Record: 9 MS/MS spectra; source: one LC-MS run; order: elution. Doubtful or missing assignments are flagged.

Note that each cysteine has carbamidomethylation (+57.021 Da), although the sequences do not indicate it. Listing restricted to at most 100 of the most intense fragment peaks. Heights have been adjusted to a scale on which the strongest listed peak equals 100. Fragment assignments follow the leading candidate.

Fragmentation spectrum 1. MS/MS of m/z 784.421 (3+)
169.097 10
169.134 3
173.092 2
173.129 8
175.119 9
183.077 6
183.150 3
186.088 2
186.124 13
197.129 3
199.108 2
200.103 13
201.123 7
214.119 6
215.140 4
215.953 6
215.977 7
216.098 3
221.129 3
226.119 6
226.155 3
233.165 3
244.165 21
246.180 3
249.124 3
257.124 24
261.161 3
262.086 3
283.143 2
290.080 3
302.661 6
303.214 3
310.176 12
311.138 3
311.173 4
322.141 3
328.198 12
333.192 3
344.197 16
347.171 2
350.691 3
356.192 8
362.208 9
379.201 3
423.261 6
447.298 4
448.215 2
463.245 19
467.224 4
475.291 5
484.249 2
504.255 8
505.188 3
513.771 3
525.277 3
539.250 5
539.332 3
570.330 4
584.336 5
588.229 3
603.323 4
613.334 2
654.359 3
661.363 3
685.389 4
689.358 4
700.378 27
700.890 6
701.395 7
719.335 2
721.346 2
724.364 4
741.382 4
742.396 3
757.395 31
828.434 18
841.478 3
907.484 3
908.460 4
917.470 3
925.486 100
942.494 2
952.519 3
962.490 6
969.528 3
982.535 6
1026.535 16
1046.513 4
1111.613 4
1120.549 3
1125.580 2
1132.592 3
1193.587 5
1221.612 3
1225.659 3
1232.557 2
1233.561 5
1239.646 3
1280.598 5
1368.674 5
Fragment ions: y1 +R at 175.119, y4 +SQN at 504.255, y5 +V at 603.323, y6 +P at 700.378, y6^2+ at 350.691, y7 +G at 757.395, y7^2+ at 379.201, y8 +A at 828.434, y9 +P at 925.486, y9^2+ at 463.245, y10 +T at 1026.535, y10^2+ at 513.771, y12 +NV at 1239.646, y13 +E at 1368.674, b3 +AAN at 257.124, b4 +V at 356.192, b5 +Q at 484.249, b8 +SGI at 741.382, b11 +KLE at 1111.613, b12 +N at 1225.659, b12^2+ at 613.334, y9-H2O at 907.484, y9-NH3 at 908.460, b5-NH3 at 467.224, b8-NH3 at 724.364, b13-NH3^2+ at 654.359, a4 at 328.198, PA internal at 169.097, PV-CO internal at 169.134, VT-CO internal at 173.129, AN internal at 186.088, NV-CO internal at 186.124, PV internal at 197.129, TP internal at 199.108, VT internal at 201.123, NV internal at 214.119, QS internal at 216.098, PAG internal at 226.119
Interpretation: AANVQSGIKLENVTPAGPVSQNR as its M+1 isotope 0.99

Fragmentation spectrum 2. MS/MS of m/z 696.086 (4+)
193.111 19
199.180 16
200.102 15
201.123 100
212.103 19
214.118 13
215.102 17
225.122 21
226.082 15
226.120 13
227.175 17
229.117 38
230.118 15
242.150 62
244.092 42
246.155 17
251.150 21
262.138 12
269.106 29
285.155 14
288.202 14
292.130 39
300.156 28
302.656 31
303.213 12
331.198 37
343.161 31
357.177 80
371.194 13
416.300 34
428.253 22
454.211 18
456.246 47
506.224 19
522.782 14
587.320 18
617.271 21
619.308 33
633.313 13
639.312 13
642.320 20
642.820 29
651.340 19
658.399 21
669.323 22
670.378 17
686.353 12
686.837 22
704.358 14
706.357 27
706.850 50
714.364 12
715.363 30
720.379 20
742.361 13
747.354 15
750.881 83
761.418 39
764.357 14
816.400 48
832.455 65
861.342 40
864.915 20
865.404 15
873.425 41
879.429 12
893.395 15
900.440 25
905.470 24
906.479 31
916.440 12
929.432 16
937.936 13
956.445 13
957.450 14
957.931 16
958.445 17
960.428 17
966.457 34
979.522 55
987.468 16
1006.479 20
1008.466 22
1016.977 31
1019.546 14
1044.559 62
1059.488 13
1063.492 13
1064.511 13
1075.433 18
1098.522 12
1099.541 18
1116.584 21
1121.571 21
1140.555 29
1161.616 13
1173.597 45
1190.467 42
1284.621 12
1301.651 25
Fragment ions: y2 +RK at 303.213, y3 +I at 416.300, y6 +SEE at 761.418, y7 +A at 832.455, y8 +F at 979.522, y9 +H at 1116.584, y10 +G at 1173.597, y11 +Q at 1301.651, y11^2+ at 651.340, y12^2+ +Q at 715.363, y13^2+ +A at 750.881, y14^2+ +M at 816.400, y15^2+ +N at 873.425, y16^2+ +E at 937.936, y17^2+ +G at 966.457, y18^2+ +T at 1016.977, b2 +IQ at 242.150, b3 +D at 357.177, b4 +V at 456.246, b5 +Y at 619.308, y9-NH3 at 1099.541, y11-NH3 at 1284.621, y11-H2O^2+ at 642.320, y11-NH3^2+ at 642.820, y12-H2O^2+ at 706.357, y12-NH3^2+ at 706.850, y13-NH3^2+ at 742.361, y15-NH3^2+ at 864.915, y16-NH3^2+ at 929.432, y17-H2O^2+ at 957.450, y17-NH3^2+ at 957.931, y18-NH3^2+ at 1008.466, b2-NH3 at 225.122, a4 at 428.253, AQ internal at 200.102, DV internal at 215.102, QD internal at 244.092, YQ internal at 292.130, QDV internal at 343.161, QDVY internal at 506.224
Interpretation: IQDVYQTGENMAQQGHFASEEIRK as its M+2 isotope 0.99

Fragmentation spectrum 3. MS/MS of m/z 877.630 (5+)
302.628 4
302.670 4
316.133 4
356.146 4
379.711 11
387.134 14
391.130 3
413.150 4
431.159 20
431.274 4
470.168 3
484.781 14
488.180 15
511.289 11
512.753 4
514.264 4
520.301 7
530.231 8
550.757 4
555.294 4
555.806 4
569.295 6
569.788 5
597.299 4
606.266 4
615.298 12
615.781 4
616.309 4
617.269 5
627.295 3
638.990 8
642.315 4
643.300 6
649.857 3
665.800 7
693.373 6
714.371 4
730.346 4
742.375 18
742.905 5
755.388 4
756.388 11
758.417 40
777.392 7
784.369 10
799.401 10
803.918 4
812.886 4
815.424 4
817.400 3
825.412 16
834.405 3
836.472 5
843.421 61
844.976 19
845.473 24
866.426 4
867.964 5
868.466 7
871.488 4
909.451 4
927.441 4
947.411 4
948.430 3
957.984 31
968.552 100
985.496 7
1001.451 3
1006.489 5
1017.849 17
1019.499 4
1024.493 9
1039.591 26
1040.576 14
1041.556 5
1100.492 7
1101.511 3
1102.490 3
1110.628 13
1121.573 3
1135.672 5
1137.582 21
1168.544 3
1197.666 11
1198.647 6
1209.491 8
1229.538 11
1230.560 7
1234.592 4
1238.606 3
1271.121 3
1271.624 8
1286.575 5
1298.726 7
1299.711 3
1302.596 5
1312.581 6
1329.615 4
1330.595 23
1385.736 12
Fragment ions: y3 +QKR at 431.274, y6 +PTE at 758.417, y6^2+ at 379.711, y8 +PL at 968.552, y8^2+ at 484.781, y9 +A at 1039.591, y9^2+ at 520.301, y10 +A at 1110.628, y11 +S at 1197.666, y12^2+ +T at 649.857, y13 +S at 1385.736, y13^2+ at 693.373, y14^2+ +V at 742.905, y17^2+ +MSD at 909.451, y18^2+ +P at 957.984, y18^3+ at 638.990, y24^2+ at 1271.121, y28^3+ at 985.496, y29^3+ +P at 1017.849, b4 at 514.264, b5 +E at 643.300, b6 +V at 742.375, b7 +T at 843.421, b9 +PC at 1100.492, b9^2+ at 550.757, b10 +E at 1229.538, b11 +T at 1330.595, b11^2+ at 665.800, y9-H2O^2+ at 511.289, b7-H2O at 825.412, b10-H2O^2+ at 606.266, b11-H2O at 1312.581, b21-H2O^2+ at 1168.544, a7 at 815.424, a11 at 1302.596, PMS internal at 316.133, PEE internal at 356.146, PCE internal at 387.134, CET internal at 391.130, PMSD internal at 431.159, TPCE internal at 488.180, PMSDV internal at 530.231, PEESAL internal at 627.295, y24^2+ isotope at 1271.624
Interpretation: IDEREVTPCETPPSTKPEESALPMSDVSTSAAPLPTEQKR as its M+3 isotope 0.99

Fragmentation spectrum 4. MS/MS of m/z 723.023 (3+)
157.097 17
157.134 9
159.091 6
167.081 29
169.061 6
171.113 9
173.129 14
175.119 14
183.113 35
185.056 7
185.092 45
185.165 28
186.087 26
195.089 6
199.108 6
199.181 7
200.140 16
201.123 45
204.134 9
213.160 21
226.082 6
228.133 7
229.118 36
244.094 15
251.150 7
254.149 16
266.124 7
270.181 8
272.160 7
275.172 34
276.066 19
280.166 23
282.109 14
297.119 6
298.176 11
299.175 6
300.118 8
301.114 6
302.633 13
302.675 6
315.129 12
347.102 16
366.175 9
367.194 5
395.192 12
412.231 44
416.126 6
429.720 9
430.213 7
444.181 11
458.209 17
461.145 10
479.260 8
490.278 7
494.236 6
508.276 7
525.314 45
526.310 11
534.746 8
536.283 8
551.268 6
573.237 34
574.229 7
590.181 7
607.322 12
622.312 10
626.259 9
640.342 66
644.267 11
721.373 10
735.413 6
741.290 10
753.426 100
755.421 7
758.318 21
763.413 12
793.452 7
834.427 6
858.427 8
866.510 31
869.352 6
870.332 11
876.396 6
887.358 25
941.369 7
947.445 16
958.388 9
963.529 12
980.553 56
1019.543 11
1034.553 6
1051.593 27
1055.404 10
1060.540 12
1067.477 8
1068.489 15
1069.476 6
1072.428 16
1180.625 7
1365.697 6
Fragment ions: y3 +GAK at 275.172, y4 +H at 412.231, y5 +L at 525.314, y6 +D at 640.342, y7 +L at 753.426, y8 +I at 866.510, y9 +N at 980.553, y10 +A at 1051.593, y11 +E at 1180.625, b2 +LD at 229.118, y2-H2O at 200.140, y7-H2O at 735.413, y9-NH3 at 963.529, b4-H2O at 395.192, b5-H2O at 508.276, a2 at 201.123, a3 at 298.176, HGA internal at 266.124, DPS-H2O internal at 282.109, ANE-H2O internal at 297.119, DPS internal at 300.118, DAN internal at 301.114, ANE internal at 315.129, CDA internal at 347.102, DLH internal at 366.175, PSIC internal at 458.209, CDAN internal at 461.145, LDLH internal at 479.260, PSICD internal at 573.237, PSICDA internal at 644.267
Interpretation: LDPSICDANEANILDLHGAK as its M+1 isotope 0.99

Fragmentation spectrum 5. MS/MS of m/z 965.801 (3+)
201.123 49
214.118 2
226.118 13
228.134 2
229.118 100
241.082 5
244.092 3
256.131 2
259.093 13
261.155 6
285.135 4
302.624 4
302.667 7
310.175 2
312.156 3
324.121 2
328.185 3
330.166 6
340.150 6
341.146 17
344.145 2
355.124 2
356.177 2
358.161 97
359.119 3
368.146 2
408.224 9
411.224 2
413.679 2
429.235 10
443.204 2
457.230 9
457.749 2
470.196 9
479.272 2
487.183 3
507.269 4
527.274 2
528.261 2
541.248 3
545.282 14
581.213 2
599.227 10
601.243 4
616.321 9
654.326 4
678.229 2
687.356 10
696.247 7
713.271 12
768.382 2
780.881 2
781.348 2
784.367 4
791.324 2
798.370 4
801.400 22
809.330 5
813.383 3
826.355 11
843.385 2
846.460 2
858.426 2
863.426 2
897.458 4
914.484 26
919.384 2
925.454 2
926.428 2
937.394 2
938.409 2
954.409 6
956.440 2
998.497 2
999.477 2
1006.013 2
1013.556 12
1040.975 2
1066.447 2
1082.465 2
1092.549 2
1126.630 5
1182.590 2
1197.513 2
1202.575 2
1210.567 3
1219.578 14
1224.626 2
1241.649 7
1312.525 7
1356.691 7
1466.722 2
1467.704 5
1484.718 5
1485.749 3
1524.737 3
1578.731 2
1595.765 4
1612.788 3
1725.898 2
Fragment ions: y2 +NK at 261.155, y3 +F at 408.224, y4 +H at 545.282, y5 +A at 616.321, y6 +A at 687.356, y7 +N at 801.400, y8 +I at 914.484, y8^2+ at 457.749, y9 +V at 1013.556, y10 +L at 1126.630, y12 +DD at 1356.691, y15 +LQQ at 1725.898, y21^2+ at 1219.578, b2 +VE at 229.118, b3 +E at 358.161, b4 +V at 457.230, y4-H2O at 527.274, y4-NH3 at 528.261, y7-NH3 at 784.367, y8-NH3 at 897.458, y11-NH3 at 1224.626, y21-H2O^2+ at 1210.567, b3-H2O at 340.150, a2 at 201.123, a3 at 330.166, a4 at 429.235, PQ internal at 226.118, NL internal at 228.134, EE-H2O internal at 241.082, QD internal at 244.092, EE internal at 259.093, HF internal at 285.135, DLV internal at 328.185, PQD internal at 341.146, DDL internal at 344.145, QDD internal at 359.119, PQDEE internal at 599.227, PQDEEN internal at 713.271
Interpretation: VEEVPQDEENLQQDDLVINAAHFNK as its M+1 isotope 0.99

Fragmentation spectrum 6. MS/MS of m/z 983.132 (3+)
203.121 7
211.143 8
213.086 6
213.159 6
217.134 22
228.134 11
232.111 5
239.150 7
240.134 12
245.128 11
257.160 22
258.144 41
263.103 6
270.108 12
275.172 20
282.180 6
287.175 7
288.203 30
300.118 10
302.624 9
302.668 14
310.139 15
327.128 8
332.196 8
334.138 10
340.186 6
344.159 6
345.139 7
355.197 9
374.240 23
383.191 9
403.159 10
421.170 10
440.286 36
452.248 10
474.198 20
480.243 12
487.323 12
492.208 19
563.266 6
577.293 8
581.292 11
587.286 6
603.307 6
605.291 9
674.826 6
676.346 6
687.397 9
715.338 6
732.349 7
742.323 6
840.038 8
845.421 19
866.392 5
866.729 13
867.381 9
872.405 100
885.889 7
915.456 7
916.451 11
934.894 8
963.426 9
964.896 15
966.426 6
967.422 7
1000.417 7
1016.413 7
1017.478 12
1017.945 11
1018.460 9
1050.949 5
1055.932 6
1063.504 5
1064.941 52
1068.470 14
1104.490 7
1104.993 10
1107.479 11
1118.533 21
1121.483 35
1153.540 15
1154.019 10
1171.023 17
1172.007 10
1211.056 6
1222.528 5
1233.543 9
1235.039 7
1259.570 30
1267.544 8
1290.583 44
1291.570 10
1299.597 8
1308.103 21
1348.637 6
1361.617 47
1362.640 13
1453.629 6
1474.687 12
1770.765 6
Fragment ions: y2 +QK at 275.172, y3 +V at 374.240, y4 +I at 487.323, y6 +AE at 687.397, y11 at 1348.637, y11^2+ at 674.826, y12^2+ +D at 732.349, y15 +YSG at 1770.765, y15^2+ at 885.889, y16^2+ +Y at 967.422, y17^2+ +T at 1017.945, y18^2+ +T at 1068.470, y20^2+ +GL at 1153.540, y21^2+ +D at 1211.056, y22^2+ +P at 1259.570, y23^2+ +P at 1308.103, y23^3+ at 872.405, b3 +LAF at 332.196, y2-H2O at 257.160, y2-NH3 at 258.144, y23-NH3^2+ at 1299.597, b20-H2O^2+ at 1121.483, PDG internal at 270.108, PPD internal at 310.139, PDGL internal at 383.191, PPDGL internal at 480.243, PPDGLT internal at 581.292
Interpretation: LAFPPDGLTTYYSGDCTREDAEIVQK as its M+1 isotope 0.99

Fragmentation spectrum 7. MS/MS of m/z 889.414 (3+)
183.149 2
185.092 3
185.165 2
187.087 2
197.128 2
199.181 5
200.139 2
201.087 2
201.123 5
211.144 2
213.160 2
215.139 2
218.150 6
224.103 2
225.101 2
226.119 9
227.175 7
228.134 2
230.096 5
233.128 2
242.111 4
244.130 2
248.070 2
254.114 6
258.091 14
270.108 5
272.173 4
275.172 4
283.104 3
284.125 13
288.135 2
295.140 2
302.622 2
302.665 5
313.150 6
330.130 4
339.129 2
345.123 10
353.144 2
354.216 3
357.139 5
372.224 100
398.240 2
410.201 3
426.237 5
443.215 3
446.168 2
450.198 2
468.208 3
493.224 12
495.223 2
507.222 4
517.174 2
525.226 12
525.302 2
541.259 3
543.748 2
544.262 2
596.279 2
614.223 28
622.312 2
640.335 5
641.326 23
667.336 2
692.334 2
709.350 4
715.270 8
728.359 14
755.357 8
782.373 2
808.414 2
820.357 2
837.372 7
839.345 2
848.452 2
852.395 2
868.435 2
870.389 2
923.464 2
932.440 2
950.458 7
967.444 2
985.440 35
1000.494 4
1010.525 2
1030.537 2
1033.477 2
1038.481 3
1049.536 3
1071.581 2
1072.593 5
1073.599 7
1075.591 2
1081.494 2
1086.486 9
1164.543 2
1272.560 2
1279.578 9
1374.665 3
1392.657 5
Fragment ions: y2 +AK at 218.150, y3 +G at 275.172, y4 +P at 372.224, y5^2+ +D at 244.130, y7 +PG at 641.326, y8 +S at 728.359, y10 +PC at 985.440, y10^2+ at 493.224, y11 +T at 1086.486, y11^2+ at 543.748, y12 +W at 1272.560, b3 +GPS at 242.111, b5 +PA at 410.201, b6 +D at 525.226, b9 +PSQ at 837.372, b10 +I at 950.458, b11 +V at 1049.536, b12 +D at 1164.543, b13 +D at 1279.578, b14 +L at 1392.657, y2-H2O at 200.139, y2-NH3 at 201.123, y4-H2O at 354.216, y9-H2O at 870.389, y10-H2O at 967.444, b3-H2O at 224.103, b6-H2O at 507.222, b9-NH3 at 820.357, b10-H2O at 932.440, b14-H2O at 1374.665, PS internal at 185.092, IV-CO internal at 185.165, IV internal at 213.160, PGA internal at 226.119, PC-CO internal at 230.096, CS internal at 248.070, PC internal at 258.091, PGD internal at 270.108, PAD internal at 284.125, WT internal at 288.135, PSQ-H2O internal at 295.140, PSQ internal at 313.150, VDD internal at 330.130, PCS internal at 345.123, SPGD internal at 357.139, PSQI internal at 426.237, IVDD internal at 443.215, TPCS internal at 446.168, PSPAD internal at 468.208, PGDPGA internal at 495.223, PSQIV internal at 525.302, PCSPGD internal at 614.223
Interpretation: GPSPADPSQIVDDLWTPCSPGDPGAK as its M+2 isotope 0.98

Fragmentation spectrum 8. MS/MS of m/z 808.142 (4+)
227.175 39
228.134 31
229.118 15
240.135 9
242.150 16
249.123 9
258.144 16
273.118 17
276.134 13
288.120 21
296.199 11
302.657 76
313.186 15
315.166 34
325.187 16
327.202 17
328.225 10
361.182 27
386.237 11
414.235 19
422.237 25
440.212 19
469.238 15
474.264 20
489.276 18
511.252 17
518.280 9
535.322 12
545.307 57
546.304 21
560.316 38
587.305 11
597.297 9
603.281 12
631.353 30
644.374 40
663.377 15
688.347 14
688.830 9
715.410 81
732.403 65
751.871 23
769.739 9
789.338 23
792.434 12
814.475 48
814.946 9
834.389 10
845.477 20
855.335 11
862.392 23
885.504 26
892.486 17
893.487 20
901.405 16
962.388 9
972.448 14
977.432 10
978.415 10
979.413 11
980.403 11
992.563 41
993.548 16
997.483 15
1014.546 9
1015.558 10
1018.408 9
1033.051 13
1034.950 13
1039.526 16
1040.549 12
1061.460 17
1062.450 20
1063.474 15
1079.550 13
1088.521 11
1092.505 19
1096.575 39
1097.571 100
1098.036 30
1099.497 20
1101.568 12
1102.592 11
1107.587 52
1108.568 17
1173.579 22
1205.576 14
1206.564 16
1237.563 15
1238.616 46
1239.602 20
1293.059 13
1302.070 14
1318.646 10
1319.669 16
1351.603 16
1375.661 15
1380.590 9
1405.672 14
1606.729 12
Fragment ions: y4 at 489.276, y5 +A at 560.316, y6 +A at 631.353, y7 +T at 732.403, y8 +I at 845.477, y9 +F at 992.563, y10 +D at 1107.587, y11 +M at 1238.616, y12 +H at 1375.661, y12^2+ at 688.347, y17^2+ at 977.432, y18^2+ +D at 1034.950, y8-H2O^2+ at 414.235, y22-NH3^2+ at 1293.059, b3-H2O at 296.199
Interpretation: ISINVVEFEKDDDSNFHMDFITAASNLR as its M+2 isotope 0.80; or ISINVVEFEKDDDSN[Deamidated]FHMDFITAASNLR as its M+1 isotope 0.10
The 1 Da shift has two readings: isotope or deamidation.

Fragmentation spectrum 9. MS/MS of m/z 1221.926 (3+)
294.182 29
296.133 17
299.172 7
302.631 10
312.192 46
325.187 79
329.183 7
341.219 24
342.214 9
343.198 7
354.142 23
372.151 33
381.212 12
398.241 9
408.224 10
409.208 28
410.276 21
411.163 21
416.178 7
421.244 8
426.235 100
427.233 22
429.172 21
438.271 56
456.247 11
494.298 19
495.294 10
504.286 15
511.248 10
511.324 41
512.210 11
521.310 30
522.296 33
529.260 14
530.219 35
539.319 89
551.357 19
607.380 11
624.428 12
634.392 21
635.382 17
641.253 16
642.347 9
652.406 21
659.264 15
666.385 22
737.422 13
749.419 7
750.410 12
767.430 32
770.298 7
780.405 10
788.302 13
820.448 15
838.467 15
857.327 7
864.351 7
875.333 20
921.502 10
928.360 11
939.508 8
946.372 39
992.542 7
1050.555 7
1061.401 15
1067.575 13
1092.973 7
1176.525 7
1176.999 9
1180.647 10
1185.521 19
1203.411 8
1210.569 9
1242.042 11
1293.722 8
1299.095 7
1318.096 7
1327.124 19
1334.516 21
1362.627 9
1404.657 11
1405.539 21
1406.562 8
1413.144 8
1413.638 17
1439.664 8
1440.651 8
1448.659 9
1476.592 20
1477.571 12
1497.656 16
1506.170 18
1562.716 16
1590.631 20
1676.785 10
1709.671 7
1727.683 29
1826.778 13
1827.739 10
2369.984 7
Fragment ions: y3 +HTD at 372.151, y4 +G at 429.172, y5 +T at 530.219, y6 +E at 659.264, y7 +E at 788.302, y8 +S at 875.333, y9 +A at 946.372, y10 +D at 1061.401, y12 +LC at 1334.516, y13 +A at 1405.539, y14 +A at 1476.592, y15 +N at 1590.631, y16 +H at 1727.683, y16^2+ at 864.351, y17 +V at 1826.778, y21^2+ at 1092.973, y23 +GQ at 2369.984, y23^2+ at 1185.521, y24^2+ +I at 1242.042, y26^2+ +GL at 1327.124, y27^2+ +A at 1362.627, y28^2+ +T at 1413.144, y29^2+ +A at 1448.659, y30^2+ +D at 1506.170, y31^2+ +L at 1562.716, b3 +TPI at 312.192, b4 +N at 426.235, b5 +L at 539.319, b6 +L at 652.406, b7 +D at 767.430, b8 +A at 838.467, b9 +T at 939.508, b11 +AG at 1067.575, b12 +L at 1180.647, b13 +I at 1293.722, y3-H2O at 354.142, y4-H2O at 411.163, y5-H2O at 512.210, y6-H2O at 641.253, y7-H2O at 770.298, y8-H2O at 857.327, y9-H2O at 928.360, y11-H2O at 1203.411, y16-H2O at 1709.671, y23-H2O^2+ at 1176.525, y23-NH3^2+ at 1176.999, y26-H2O^2+ at 1318.096, y28-NH3^2+ at 1404.657, y29-H2O^2+ at 1439.664, y30-NH3^2+ at 1497.656, b3-H2O at 294.182, b4-H2O at 408.224, b4-NH3 at 409.208, b5-H2O at 521.310, b5-NH3 at 522.296, b6-H2O at 634.392, b6-NH3 at 635.382, b7-H2O at 749.419, b7-NH3 at 750.410, b8-H2O at 820.448, b9-H2O at 921.502, b10-H2O at 992.542, b11-NH3 at 1050.555, a4 at 398.241, a5 at 511.324, TGH internal at 296.133, IGQ internal at 299.172, PIN internal at 325.187, INL internal at 341.219, TAGL internal at 343.198, PINL internal at 438.271, NLLD internal at 456.247, PINLL internal at 551.357, PINLLD internal at 666.385, y28^2+ isotope at 1413.638
Interpretation: TPINLLDATAGLIGQTSGIVHNAALCDASEETGHTD as its M+1 isotope 0.99

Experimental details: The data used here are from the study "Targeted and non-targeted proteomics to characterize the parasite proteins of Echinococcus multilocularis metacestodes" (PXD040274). Source organism: Echinococcus multilocularis. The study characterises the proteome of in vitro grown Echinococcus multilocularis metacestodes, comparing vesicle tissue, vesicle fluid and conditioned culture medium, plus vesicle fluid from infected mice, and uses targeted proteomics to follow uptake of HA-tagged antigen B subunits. Vesicle tissue lysed in 8 M urea, reduced, alkylated, short SDS-PAGE, lane cut into five slices, in-gel trypsin digestion; nanoLC C18 40-min gradient on Q Exactive, data-dependent top-10 label-free acquisition. The sample: material: metacestode vesicle tissue; method: nanoLC C18, Q Exactive, data-dependent label-free. Proteins were proteolysed with trypsin. Fragmentation method: HCD.